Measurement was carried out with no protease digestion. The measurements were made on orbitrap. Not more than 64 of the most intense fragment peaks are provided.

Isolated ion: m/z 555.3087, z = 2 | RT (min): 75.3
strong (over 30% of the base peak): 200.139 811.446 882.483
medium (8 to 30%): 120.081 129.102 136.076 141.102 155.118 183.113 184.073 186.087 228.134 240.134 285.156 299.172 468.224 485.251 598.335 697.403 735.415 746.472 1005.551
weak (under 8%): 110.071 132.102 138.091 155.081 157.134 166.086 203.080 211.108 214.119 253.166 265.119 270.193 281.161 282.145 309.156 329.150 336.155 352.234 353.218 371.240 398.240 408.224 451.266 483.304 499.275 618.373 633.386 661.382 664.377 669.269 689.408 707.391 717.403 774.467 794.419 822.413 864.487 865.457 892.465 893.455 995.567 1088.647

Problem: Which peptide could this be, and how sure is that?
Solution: NLANVIRYF
Est. probability: 0.99
Lower-ranked matches: nothing close

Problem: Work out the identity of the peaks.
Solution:
- 882.48: y7+
- 200.14: a2+
- 811.45: y6+
- 598.34: y4+
- 228.13: b2+
- 697.40: y5+
- 120.08: imm. F
- 485.25: y3+
- 285.16: internal ANV
- 136.08: imm. Y
- 186.09: internal AN
- 468.22: y3-NH3+
- 299.17: b3+
- 211.11: b2-NH3+
- 865.46: y7-NH3+
- 214.12: internal NV
- 794.42: y6-NH3+
- 166.09: y1+
- 329.15: y2+
- 282.15: b3-NH3+
- 483.30: internal NVIR
- 281.16: b3-H2O+
- 995.57: y8+
- 270.19: internal IR
- 398.24: internal LANV

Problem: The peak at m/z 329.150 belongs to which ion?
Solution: That's y2+ at m/z 329.150, in other words the last 2 residues (YF), charge 1+.

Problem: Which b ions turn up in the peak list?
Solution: b2 and b3.

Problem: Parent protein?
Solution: ADP/ATP translocase 1 (SLC25A4, P12235), residues 74 to 82 (other genes whose proteins hold it: 3).